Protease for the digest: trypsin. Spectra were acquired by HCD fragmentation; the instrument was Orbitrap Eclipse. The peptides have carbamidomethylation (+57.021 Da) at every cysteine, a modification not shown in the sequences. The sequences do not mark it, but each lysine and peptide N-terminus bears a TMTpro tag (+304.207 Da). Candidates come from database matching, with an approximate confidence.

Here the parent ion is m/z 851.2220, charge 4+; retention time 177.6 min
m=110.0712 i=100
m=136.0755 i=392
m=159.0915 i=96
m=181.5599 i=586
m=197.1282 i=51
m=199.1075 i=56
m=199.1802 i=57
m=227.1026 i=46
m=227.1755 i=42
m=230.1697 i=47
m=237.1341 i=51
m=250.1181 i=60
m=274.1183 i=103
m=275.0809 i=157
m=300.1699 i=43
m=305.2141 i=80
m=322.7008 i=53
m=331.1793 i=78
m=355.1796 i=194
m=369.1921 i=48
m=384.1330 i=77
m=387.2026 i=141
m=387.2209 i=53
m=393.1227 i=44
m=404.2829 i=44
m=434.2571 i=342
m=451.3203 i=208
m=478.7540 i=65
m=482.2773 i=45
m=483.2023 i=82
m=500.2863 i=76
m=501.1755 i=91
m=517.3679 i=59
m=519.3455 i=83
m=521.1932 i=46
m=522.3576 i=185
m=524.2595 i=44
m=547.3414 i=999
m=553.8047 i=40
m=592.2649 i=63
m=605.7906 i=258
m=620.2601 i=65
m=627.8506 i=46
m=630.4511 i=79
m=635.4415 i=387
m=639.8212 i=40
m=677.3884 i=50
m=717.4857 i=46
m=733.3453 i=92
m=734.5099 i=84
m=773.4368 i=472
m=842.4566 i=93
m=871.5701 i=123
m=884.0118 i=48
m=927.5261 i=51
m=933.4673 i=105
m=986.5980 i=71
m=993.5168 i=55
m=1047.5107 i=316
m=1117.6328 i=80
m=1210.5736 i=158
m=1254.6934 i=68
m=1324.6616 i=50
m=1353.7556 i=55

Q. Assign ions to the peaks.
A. 451.3203 -> y1 +K; 522.3576 -> y2 +A; 635.4415 -> y3 +I; 734.5099 -> y4 +V; 871.5701 -> y5 +H; 986.5980 -> y6 +D; 1117.6328 -> y7 +M; 1254.6934 -> y8 +H; 627.8506 -> y8^2; 1353.7556 -> y9 +V; 677.3884 -> y9^2; 434.2571 -> b1 +E; 547.3414 -> b2 +L; 773.4368 -> b4 +PE; 933.4673 -> b5 +C; 1047.5107 -> b6 +N; 1210.5736 -> b7 +Y; 717.4857 -> y4-NH3; 519.3455 -> a2; 199.1075 -> int(PE-CO); 199.1802 -> int(LL-CO); 227.1026 -> int(PE); 227.1755 -> int(LL); 237.1341 -> int(VH); 274.1183 -> int(SW); 275.0809 -> int(CN); 300.1699 -> int(WL); 369.1921 -> int(ISW-H2O); 384.1330 -> int(HMD); 387.2026 -> int(ISW); 483.2023 -> int(VHMD); 500.2863 -> int(LISW); 501.1755 -> int(PECN); 521.1932 -> int(HMDH); 110.0712 -> imm H; 136.0755 -> imm Y; 159.0915 -> imm W; 305.2141 -> whole tag

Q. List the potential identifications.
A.
- ELPECNYLLISWLIVHMDHVIAK (0.99)

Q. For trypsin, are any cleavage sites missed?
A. No missed sites.

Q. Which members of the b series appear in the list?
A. b1, b2, b4, b5, b6 and b7.

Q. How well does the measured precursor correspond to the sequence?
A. m/z (calc) = 851.2207; error = +1.5 ppm.